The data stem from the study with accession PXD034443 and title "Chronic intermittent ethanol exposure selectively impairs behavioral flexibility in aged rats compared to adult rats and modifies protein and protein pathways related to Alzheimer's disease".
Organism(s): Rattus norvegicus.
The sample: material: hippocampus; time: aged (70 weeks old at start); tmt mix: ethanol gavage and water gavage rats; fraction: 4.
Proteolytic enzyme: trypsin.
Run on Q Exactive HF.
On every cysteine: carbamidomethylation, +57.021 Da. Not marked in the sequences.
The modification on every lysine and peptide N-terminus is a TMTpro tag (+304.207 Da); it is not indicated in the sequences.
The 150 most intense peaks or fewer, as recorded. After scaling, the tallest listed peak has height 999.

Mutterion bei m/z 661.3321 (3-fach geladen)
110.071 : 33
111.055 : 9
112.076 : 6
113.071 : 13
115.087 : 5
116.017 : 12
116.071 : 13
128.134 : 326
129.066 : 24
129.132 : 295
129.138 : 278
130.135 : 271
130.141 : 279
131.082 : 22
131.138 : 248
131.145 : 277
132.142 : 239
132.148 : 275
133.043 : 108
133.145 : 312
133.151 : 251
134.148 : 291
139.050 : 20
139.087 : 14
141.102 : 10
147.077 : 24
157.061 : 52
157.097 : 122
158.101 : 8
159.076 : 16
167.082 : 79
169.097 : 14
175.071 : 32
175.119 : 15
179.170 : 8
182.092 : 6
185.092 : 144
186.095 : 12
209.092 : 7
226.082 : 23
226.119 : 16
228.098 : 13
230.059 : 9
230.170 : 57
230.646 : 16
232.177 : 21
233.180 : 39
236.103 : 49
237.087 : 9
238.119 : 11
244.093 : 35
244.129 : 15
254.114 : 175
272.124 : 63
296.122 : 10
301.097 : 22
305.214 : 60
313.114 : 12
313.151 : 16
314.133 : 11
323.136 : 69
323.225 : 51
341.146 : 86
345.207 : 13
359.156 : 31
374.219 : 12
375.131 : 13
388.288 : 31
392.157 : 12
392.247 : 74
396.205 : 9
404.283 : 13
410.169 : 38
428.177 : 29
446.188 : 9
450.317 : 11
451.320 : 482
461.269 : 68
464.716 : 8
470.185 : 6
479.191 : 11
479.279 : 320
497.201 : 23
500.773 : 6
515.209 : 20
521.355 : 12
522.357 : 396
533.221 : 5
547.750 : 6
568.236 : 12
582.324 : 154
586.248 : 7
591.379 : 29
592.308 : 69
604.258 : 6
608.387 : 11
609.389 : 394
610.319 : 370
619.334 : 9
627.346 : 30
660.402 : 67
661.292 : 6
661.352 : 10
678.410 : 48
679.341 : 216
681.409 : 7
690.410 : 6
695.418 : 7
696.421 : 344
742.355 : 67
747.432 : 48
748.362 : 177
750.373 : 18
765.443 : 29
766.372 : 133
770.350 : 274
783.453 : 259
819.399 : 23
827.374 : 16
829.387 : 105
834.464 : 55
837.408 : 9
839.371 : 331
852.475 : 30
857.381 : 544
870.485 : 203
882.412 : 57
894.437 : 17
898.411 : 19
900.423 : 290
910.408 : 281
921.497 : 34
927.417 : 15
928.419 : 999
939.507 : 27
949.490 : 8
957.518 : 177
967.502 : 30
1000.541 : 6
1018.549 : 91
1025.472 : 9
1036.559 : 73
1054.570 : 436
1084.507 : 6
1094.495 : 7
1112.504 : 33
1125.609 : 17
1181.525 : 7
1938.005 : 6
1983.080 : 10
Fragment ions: 128.134 is reporter ion, 129.132 is reporter ion, 129.138 is reporter ion, 130.135 is reporter ion, 130.141 is reporter ion, 131.082 is int(SA-CO), 131.138 is reporter ion, 131.145 is reporter ion, 132.142 is reporter ion, 132.148 is reporter ion, 133.043 is immonium C(cam), 133.145 is reporter ion, 133.151 is reporter ion, 134.148 is reporter ion, 141.102 is int(AP-CO), 147.077 is int(SS-CO), 157.061 is int(SS-H2O), 157.097 is int(PS-CO), 158.101 is int(PS-CO) M+1, 159.076 is int(SA), 167.082 is int(PS-H2O), 169.097 is int(AP), 175.071 is int(SS), 185.092 is int(PS), 186.095 is int(PS) M+1, 254.114 is int(PSS-H2O), 272.124 is int(PSS), 305.214 is cleaved tag, 359.156 is int(PSSS), 392.247 is b1, 446.188 is int(PSSSS), 451.320 is y1, 461.269 is b2-H2O, 479.279 is b2, 522.357 is y2, 533.221 is int(PSSSSS), 582.324 is a3, 591.379 is y3-H2O, 592.308 is b3-H2O, 609.389 is y3, 610.319 is b3, 678.410 is y4-H2O, 696.421 is y4, 742.355 is a4, 765.443 is y5-H2O, 770.350 is b4, 783.453 is y5, 829.387 is a5, 839.371 is b5-H2O, 852.475 is y6-H2O, 857.381 is b5, 870.485 is y6, 900.423 is a6, 910.408 is b6-H2O, 928.419 is b6, 939.507 is y7-H2O, 957.518 is y7, 1025.472 is b7, 1036.559 is y8-H2O, 1054.570 is y8, 1084.507 is a8, 1094.495 is b8-H2O, 1112.504 is b8, 1125.609 is y9, 1181.525 is b9-H2O
Sequence: SSMCSAPSSSSSAK
P(correct): 99%
Modified residues: only the fixed ones
Chemical formula: C67[13C]14H138N18[15N]4O30S2
Calculated mass: 1980.9742 Da
Mass error: +0.2 ppm
Share of listed intensity explained: 84%
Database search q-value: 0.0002
Protein match: MTSS I-BAR domain containing 2 (Mtss2, D4A3S6)
Position in protein: 273-286
Species: Rattus norvegicus
Observed mass: 1980.974 Da
Residues whose order the peaks leave open: none